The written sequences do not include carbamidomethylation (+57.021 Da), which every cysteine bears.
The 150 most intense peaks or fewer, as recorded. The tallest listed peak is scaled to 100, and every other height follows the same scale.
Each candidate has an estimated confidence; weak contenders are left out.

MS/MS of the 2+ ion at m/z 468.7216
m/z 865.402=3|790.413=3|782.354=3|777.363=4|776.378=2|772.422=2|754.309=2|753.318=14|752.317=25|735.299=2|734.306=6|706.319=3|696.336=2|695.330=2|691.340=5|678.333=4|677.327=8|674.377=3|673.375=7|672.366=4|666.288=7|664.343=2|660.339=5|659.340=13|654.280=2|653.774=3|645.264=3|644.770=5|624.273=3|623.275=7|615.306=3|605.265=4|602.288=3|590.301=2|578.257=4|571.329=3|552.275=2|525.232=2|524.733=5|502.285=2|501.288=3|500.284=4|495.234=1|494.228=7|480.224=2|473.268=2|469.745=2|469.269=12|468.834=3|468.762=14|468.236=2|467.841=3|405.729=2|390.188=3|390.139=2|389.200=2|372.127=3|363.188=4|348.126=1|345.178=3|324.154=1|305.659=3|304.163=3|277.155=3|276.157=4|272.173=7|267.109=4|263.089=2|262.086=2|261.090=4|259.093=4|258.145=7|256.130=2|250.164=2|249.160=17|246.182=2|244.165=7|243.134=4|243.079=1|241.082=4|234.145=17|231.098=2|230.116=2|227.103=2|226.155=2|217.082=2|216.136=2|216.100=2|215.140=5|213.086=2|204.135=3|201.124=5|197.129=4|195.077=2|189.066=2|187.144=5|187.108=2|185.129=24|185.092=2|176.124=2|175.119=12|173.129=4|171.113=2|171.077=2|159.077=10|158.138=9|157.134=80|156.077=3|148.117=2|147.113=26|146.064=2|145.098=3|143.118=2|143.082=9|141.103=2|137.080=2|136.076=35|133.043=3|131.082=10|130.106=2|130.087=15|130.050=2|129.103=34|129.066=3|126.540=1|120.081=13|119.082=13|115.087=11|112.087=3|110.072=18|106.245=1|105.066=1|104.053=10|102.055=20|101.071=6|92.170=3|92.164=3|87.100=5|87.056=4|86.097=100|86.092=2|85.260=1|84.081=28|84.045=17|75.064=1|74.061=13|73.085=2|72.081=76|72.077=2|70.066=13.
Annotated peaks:
mz,ion
84.045,immonium E-H2O
84.081,immonium K-NH3
86.097,immonium L/I
87.100,immonium L/I iso1
102.055,immonium E
104.053,immonium M
129.103,y1-H2O
130.087,y1-NH3
130.106,y1-H2O iso1
147.113,y1
148.117,y1 iso1
157.134,a2
158.138,a2 iso1
185.129,b2
216.136,y2-H2O
234.145,y2
345.178,y3-H2O
348.126,int. MES
363.188,y3
494.228,y4
495.234,y4 iso1
605.265,y5-H2O
623.275,y5
624.273,y5 iso1
734.306,y6-H2O
752.317,y6
753.318,y6 iso1
865.402,y7
Peptide matches:
  ALEEMESK (0.99)
Modifications: none | Error: +1.8 ppm | Share of listed intensity explained: 44% | Bond coverage: 7 of 7 | Protein's organism: Mus musculus

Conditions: Species of origin: Mus musculus. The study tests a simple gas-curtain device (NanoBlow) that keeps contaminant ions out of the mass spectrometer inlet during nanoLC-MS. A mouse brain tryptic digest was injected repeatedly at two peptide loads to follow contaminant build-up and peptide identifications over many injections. The sample: material: brain tryptic digest; dose: 100 ng peptide injected. Enzyme used for proteolysis: trypsin. The peptide ions were fragmented by HCD; the mass spectrometer was Q Exactive.